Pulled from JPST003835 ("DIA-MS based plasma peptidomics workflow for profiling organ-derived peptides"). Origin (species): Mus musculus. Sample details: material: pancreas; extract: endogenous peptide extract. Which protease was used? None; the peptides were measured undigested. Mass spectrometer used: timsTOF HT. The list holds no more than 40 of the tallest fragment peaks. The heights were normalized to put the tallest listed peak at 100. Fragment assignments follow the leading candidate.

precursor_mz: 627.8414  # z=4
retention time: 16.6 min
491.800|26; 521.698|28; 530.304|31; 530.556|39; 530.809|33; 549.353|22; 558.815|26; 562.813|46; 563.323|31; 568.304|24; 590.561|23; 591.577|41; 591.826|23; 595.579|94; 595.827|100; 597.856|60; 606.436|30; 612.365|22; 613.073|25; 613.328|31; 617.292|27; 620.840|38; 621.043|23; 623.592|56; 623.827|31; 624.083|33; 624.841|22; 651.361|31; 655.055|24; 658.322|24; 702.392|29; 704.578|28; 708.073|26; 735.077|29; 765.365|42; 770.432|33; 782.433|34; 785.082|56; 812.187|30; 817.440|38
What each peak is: y13^2+ at 765.37, b11^2+ at 597.86, precursor-NH3^4+ at 623.59
Peptide candidates:
1. RAAQLAIRVTNPNARLRSEENE, probability 60%
Observed mass: 2507.336 Da